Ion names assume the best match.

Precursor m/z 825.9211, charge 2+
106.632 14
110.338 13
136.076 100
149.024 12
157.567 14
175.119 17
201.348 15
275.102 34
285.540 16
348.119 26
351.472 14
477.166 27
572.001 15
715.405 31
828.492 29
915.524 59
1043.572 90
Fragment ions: imm Y (136.076), y9+ (1043.572), y8+ (915.524), b2-H2O+ (275.102), y6+ (715.405), y7+ (828.492), b4-H2O+ (477.166), y1+ (175.119)
Best candidate: [+42.0106]-SYSDIQSLAQLLDR 90%
Molecular formula: C71H115N19O26
Calculated mass: 1649.8261 Da
Precursor mass error: +1.0 ppm
Explained intensity: 74%
Bonds covered: 5 of 13
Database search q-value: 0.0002
Observed mass: 1649.828 Da

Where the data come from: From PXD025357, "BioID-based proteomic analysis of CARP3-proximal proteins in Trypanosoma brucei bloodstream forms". Taxonomy: Trypanosoma brucei. Digestion was done with trypsin. Instrument used: Q Exactive. The peak lists were processed by MaxQuant, which moves fragments of known charge to their 1+ m/z.